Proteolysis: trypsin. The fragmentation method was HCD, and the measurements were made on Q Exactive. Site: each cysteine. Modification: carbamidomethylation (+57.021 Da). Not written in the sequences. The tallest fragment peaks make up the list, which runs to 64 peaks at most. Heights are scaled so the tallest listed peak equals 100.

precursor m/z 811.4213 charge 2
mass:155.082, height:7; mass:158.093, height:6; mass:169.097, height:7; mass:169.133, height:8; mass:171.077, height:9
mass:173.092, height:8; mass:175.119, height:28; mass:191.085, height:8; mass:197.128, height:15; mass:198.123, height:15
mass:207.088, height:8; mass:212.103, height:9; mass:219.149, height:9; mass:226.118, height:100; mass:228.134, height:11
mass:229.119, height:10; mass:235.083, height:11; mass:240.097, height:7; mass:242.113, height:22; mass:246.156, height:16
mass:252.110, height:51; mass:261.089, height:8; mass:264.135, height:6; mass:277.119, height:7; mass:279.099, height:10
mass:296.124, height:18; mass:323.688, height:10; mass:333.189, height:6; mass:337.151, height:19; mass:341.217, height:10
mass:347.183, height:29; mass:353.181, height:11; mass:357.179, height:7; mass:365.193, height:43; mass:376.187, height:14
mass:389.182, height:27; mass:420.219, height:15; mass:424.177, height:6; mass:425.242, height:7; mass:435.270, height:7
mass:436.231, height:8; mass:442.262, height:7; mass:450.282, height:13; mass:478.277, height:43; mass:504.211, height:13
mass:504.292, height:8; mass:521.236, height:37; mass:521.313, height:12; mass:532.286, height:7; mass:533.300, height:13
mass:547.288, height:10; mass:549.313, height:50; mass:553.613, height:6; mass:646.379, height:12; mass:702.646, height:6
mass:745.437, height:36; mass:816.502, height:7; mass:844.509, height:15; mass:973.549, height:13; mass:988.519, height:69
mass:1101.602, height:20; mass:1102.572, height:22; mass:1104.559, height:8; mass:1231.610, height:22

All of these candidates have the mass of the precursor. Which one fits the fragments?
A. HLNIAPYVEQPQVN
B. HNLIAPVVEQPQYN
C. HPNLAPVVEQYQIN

B (HNLIAPVVEQPQYN). b and y ions with a match: 4 for A, 11 for B and 0 for C.

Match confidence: 0.99
Peak labels: {"y2": 296.124, "y3": 424.177, "y4": 521.236, "b2": 252.110, "b3": 365.193, "b4": 478.277, "b5": 549.313, "b7": 745.437, "b8": 844.509, "b9": 973.549, "b10": 1101.602, "y2-NH3": 279.099, "y4-NH3": 504.211, "b2-NH3": 235.083, "b3-H2O": 347.183, "b5-NH3": 532.286, "a4": 450.282, "internal NLI": 341.217, "internal VEQ": 357.179, "internal PQY": 389.182, "internal PVVE": 425.242}